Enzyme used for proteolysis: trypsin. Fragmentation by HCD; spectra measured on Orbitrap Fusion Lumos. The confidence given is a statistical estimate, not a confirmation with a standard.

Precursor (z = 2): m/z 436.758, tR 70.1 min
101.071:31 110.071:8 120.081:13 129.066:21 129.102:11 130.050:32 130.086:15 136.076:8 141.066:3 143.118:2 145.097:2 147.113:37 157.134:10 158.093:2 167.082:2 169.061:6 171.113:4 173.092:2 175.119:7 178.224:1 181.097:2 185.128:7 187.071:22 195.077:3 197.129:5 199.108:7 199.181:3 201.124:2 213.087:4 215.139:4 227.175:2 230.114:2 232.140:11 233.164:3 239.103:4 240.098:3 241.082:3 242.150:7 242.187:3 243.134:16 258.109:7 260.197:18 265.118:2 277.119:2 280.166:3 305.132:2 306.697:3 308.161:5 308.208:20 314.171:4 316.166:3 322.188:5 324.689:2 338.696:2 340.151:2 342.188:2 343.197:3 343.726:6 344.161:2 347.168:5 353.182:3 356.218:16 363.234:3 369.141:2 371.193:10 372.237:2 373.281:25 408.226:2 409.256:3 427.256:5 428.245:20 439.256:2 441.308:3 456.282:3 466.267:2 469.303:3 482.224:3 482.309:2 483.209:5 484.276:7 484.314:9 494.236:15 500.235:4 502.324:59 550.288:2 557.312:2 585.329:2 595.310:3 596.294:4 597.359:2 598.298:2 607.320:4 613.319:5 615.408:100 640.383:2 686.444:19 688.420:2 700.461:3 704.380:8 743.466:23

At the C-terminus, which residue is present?
It is lysine (K).

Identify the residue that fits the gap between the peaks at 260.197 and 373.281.
Subtraction gives 113.084, which matches the residue mass of leucine or isoleucine (L/I) (113.084).

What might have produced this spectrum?
EQLELLK
Probability correct: 0.99

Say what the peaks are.
101.07,immonium Q
129.10,y_1-H2O+
130.09,y_1-NH3+
147.11,y_1+
199.18,internal-LL-CO
215.14,internal-LE-CO
227.18,internal-LL
230.11,a_2+
240.10,b_2-H2O+
241.08,b_2-NH3+
242.15,internal-QL
242.19,y_2-H2O+
243.13,internal-LE
258.11,b_2+
260.20,y_2+
308.21,y_5++
343.20,a_3+
353.18,b_3-H2O+
356.22,internal-LEL
363.23,y_6-H2O++
371.19,b_3+
372.24,y_6++
373.28,y_3+
428.25,precursor-NH3++
469.30,internal-LELL
482.22,b_4-H2O+
483.21,b_4-NH3+
484.28,internal-QLEL
484.31,y_4-H2O+
500.24,b_4+
502.32,y_4+
585.33,a_5+
595.31,b_5-H2O+
596.29,b_5-NH3+
613.32,b_5+
615.41,y_5+
743.47,y_6+